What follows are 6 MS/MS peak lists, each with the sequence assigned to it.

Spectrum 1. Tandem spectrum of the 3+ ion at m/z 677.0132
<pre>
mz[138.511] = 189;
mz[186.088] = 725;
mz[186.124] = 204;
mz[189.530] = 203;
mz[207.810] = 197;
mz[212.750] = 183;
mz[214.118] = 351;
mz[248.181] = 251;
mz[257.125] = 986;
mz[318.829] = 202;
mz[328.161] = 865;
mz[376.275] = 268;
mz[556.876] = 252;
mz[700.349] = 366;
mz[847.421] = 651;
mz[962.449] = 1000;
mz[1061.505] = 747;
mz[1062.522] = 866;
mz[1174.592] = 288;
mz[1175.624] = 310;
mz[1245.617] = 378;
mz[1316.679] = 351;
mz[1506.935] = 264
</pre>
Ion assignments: 700.349 y6, 847.421 y7 +F, 962.449 y8 +D, 1061.505 y9 +V, 1174.592 y10 +L, 1245.617 y11 +A, 1316.679 y12 +A, 186.088 b2 +(+43.01)-AA, 257.125 b3 +A, 328.161 b4 +A, 214.118 int(AAA)
Best hit: (+43.01)-AAAAAATAAAALVDFPGAHYR (confidence 0.90)
PTMs: carbamylation on the N-terminus

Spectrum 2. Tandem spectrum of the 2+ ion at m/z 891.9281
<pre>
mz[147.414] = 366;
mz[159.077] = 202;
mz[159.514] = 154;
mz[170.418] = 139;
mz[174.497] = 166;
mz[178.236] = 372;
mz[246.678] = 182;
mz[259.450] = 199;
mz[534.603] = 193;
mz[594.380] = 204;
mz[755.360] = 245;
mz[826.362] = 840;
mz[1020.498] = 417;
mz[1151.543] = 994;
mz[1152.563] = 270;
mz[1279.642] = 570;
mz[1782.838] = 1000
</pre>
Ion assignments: 1020.498 y8, 1151.543 y9 +M, 1279.642 y10 +K, 159.077 b2 +SA
Best hit: SADTQKMEEELIMTR selected as M+1 (confidence 0.90)
PTMs: none

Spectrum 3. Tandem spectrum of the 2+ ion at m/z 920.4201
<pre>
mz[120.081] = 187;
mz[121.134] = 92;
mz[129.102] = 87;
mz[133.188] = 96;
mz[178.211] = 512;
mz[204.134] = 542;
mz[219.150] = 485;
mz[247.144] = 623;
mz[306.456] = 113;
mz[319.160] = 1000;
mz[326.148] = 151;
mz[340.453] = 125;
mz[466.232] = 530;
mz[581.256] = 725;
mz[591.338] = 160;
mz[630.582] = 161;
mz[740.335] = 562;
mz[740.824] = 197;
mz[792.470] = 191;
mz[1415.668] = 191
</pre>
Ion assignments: 204.134 y2 +GK, 319.160 y3 +N(+0.98), 466.232 y4 +F, 581.256 y5 +D, 740.335 y13++, 247.144 b2 +VF, 129.102 y1-H2O, 219.150 a2, 326.148 int(NPN), 120.081 imm. F
Best hit: VFNPNNM(+15.99)QQAVDFN(+0.98)GK (confidence 0.85); or none of these (confidence 0.15)
PTMs: oxidation on M7 and deamidation on N14

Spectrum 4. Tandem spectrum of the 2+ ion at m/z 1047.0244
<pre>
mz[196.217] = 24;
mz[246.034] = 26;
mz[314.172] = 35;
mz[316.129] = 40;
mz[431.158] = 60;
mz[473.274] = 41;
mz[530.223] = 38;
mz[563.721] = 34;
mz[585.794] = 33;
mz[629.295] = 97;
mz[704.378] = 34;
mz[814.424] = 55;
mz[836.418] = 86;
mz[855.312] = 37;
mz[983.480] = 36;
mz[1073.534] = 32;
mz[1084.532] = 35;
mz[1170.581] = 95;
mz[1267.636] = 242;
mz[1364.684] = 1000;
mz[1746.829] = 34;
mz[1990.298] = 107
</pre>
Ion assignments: 814.424 y8, 1073.534 y10 +QM, 1170.581 y11 +P, 585.794 y11++, 1267.636 y12 +P, 1364.684 y13 +P, 314.172 b3 +VVD, 629.295 b5 +WE, 316.129 int(WE), 431.158 int(DWE), 530.223 int(VDWE)
Best hit: VVDWEVPPPQMPGAPVMSR selected as M+1 (confidence 0.90)
PTMs: none

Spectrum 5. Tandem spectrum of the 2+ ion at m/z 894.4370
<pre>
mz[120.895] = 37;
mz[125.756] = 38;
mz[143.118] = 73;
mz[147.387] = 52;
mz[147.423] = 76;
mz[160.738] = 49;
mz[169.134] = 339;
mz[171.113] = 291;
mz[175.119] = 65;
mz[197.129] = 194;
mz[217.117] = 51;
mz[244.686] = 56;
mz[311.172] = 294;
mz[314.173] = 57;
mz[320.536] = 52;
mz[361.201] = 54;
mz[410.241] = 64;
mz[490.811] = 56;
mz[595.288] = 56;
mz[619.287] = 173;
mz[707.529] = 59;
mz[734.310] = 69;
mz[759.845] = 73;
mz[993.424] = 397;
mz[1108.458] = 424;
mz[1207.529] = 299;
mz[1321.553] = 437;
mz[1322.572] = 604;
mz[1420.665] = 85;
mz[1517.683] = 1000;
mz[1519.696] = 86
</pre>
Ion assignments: 175.119 y1 +R, 361.201 y2 +W, 619.287 y4 +EE, 734.310 y5 +D, 993.424 y8 +STA, 1108.458 y9 +D, 1207.529 y10 +V, 1321.553 y11 +N, 1517.683 y13 +PV, 171.113 b2 +AV, 143.118 a2, 169.134 int(VP-CO), 197.129 int(VP), 311.172 int(PVN), 410.241 int(VPVN)
Best hit: AVVPVNVDSTADEEWR selected as M+1 (confidence 0.99)
PTMs: none

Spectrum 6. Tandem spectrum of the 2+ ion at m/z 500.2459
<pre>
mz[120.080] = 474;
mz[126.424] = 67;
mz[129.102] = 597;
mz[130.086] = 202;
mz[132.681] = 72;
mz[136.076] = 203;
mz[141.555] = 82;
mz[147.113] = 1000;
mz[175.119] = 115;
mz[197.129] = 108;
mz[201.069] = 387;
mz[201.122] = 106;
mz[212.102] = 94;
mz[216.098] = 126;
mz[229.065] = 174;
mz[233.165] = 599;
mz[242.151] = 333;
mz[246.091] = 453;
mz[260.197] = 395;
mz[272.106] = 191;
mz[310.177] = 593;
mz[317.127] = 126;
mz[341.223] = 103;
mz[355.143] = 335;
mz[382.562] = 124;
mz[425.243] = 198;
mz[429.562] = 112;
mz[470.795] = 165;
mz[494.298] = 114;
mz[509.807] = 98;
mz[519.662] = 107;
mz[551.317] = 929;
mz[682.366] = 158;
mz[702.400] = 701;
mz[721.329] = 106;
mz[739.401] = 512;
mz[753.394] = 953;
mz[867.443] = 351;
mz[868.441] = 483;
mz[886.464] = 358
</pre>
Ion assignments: 147.113 y1 +K, 310.177 y2 +Y, 494.298 y4 +AL, 551.317 y5 +G, 682.366 y6 +M, 753.394 y7 +A, 867.443 y8 +N, 246.091 b2 +MN, 317.127 b3 +A, 129.102 y1-H2O, 130.086 y1-NH3, 229.065 b2-NH3, 242.151 int(GAL), 136.076 imm. Y, 868.441 y8 13C
Best hit: MNAMGALYK selected as M+1 (confidence 0.99)
PTMs: none

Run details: Species listed for the study: Spodoptera frugiperda and Trichoplusia ni. Cleaved with trypsin. Processing: isotope clusters collapsed and converted to charge 1; other peaks left as measured.